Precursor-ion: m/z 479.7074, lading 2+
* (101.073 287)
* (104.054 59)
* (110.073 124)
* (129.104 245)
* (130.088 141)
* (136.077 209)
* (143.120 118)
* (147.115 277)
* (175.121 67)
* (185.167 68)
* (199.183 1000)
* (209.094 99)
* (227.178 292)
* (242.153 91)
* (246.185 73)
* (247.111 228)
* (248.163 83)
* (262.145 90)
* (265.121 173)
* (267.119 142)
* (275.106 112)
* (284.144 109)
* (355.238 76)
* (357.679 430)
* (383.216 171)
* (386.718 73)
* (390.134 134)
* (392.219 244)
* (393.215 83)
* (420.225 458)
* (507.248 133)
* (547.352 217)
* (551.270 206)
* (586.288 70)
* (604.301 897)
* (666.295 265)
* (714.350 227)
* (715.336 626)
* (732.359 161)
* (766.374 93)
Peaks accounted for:
- y4, 420.23
- y6, 666.30
- Imm-Y, 136.08
- y5, 551.27
- a2, 265.12
- b3-H2O, 390.13
- b2-H2O, 275.11
- y1, 175.12
- Imm-M, 104.05
Possible peptides:
#1 EYDMGTSR [0.98]
Chemical formula: C38H59N11O16S
Theoretical neutral mass: 957.3862 Da
Precursor mass error: +14.6 ppm
Share of listed intensity explained: 19%
Bond coverage: 4 of 7
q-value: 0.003
Precursor neutral mass: 957.400 Da
Order not fixed by the main ion series: E1-Y2, G5-S7

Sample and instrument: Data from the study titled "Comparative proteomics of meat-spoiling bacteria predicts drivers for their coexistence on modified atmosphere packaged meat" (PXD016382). Experimental condition: material: bacterial cells; medium: meat simulation medium; time: exponential growth phase. The enzyme used for digestion was trypsin. Fragmentation was carried out by HCD, with Q Exactive HF-X as the instrument.